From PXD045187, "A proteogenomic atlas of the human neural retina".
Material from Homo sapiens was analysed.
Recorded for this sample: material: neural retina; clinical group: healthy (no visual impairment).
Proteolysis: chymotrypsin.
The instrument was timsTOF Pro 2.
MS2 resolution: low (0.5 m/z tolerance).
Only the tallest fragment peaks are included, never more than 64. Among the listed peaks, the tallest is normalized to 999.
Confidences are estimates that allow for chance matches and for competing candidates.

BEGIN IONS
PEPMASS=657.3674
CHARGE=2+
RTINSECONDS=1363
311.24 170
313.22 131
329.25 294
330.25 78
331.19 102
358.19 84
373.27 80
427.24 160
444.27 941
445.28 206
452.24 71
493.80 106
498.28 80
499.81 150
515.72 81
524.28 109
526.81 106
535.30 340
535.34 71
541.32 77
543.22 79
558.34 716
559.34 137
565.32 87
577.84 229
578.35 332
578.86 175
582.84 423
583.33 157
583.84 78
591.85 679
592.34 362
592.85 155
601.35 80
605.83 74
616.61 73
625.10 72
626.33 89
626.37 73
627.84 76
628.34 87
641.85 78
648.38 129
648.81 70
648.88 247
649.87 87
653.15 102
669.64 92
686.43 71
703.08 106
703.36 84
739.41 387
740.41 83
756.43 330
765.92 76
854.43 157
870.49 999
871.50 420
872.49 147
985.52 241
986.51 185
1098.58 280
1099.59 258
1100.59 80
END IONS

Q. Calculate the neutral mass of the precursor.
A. Using (m/z − 1.00728) × 2, the mass is 1312.720 Da.

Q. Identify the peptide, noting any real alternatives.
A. {"SKIDPSKPESIL": 0.99}

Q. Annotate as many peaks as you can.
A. [(311.24, "b3-H2O"), (329.25, "b3"), (427.24, "b4-NH3"), (444.27, "b4"), (445.28, "b4 isotope"), (524.28, "b5-NH3"), (535.30, "b10^2"), (541.32, "b5"), (558.34, "y5"), (559.34, "y5 isotope"), (591.85, "b11^2"), (628.34, "b6"), (648.38, "prec-H2O^2"), (686.43, "y6"), (739.41, "b7-NH3"), (740.41, "b7-NH3 isotope"), (756.43, "b7"), (870.49, "y8"), (871.50, "y8 isotope"), (985.52, "y9"), (986.51, "y9 isotope"), (1098.58, "y10")]

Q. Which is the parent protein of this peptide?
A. LRP chaperone MESD (MESD, Q14696), residues 94 to 105.

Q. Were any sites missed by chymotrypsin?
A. Missed sites: 0.

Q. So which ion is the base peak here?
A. m/z 870.49 corresponds to y8, i.e. the last 8 residues (PSKPESIL), charge 1+.